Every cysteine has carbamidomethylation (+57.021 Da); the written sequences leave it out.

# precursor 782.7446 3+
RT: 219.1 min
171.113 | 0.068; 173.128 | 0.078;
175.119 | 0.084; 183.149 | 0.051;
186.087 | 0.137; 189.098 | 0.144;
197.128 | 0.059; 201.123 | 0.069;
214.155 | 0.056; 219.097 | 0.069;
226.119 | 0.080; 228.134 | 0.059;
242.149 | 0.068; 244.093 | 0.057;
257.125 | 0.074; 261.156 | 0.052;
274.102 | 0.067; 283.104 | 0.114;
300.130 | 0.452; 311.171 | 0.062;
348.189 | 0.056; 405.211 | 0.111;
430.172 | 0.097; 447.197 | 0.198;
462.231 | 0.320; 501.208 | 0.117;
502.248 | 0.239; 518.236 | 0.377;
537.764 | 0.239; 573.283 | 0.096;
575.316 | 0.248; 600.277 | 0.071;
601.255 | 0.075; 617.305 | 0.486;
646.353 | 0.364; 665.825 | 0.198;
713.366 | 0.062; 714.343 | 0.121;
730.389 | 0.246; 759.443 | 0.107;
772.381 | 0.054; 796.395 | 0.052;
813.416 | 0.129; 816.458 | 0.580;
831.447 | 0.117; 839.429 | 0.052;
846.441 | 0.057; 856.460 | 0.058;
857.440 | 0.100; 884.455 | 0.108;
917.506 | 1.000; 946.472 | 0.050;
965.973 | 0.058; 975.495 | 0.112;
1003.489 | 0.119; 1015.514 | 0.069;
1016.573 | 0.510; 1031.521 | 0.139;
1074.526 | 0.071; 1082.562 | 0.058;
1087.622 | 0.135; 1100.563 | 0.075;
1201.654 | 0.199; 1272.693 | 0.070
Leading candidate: NQFAVLT[+27.9949]NGTANAVTGIALGGSNK
Confidence: 0.40
Also possible: NQFAVLTNGT[+27.9949]ANAVTGIALGGSNK [0.35]; [+27.9949]-NQFAVLTNGTANAVTGIALGGSNK [0.10]
Too few site-determining ions to place the modification firmly.
Peak annotations (top candidate): internal LGG 228.13, internal GIA 242.15, internal ANA 257.13, y2 261.16, y3 348.19, y4 405.21, y5 462.23, y6 575.32, y7 646.35, y8 759.44, y9 816.46, y10 917.51, y11 1016.57, b10 1074.53, y12 1087.62, y13 1201.65, y14 1272.69

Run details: Sample details: organism: Synechococcus; treatment: cyanophage infection. Proteins were subjected to digestion with trypsin. Fragmentation: HCD; instrument: Q Exactive.